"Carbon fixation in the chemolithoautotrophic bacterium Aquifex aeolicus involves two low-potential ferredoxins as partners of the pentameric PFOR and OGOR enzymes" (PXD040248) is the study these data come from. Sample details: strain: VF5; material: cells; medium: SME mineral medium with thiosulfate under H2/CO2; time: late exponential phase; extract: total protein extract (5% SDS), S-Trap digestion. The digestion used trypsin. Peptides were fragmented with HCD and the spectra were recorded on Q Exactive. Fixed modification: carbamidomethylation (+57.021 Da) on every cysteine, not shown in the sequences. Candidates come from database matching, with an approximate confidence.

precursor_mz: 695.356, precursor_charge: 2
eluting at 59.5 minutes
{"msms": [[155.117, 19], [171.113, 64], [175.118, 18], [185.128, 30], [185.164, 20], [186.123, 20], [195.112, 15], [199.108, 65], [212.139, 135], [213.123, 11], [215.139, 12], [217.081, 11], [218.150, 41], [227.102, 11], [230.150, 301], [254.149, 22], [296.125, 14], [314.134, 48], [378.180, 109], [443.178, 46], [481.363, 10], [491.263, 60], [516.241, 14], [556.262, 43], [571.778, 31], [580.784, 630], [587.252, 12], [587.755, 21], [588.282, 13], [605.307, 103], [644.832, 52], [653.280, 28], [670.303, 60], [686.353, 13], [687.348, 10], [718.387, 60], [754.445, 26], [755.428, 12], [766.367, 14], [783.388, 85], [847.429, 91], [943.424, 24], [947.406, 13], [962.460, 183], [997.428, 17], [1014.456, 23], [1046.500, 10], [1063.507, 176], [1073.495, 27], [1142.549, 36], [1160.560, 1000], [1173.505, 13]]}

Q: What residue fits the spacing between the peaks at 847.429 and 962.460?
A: That is a gap of 115.031, so it matches aspartate (D) (residue mass 115.027).

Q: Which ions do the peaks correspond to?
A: 218.150 (y2 +AK); 378.180 (y3 +C); 491.263 (y4 +I); 605.307 (y5 +N); 718.387 (y6 +L); 847.429 (y7 +E); 962.460 (y8 +D); 1063.507 (y9 +T); 1160.560 (y10 +P); 580.784 (y10^2+); 644.832 (y11^2+ +K); 230.150 (b2 +TK); 588.282 (y5-17); 1142.549 (y10-18); 571.778 (y10-18^2+); 212.139 (b2-18); 213.123 (b2-17); 686.353 (p-18^2+); 171.113 (internal PT-28); 199.108 (internal PT); 217.081 (internal TD); 296.125 (internal PTD-18); 314.134 (internal PTD); 443.178 (internal PTDE); 556.262 (internal PTDEL); 670.303 (internal PTDELN)

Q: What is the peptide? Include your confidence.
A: {"TKPTDELNICAK": "99%"}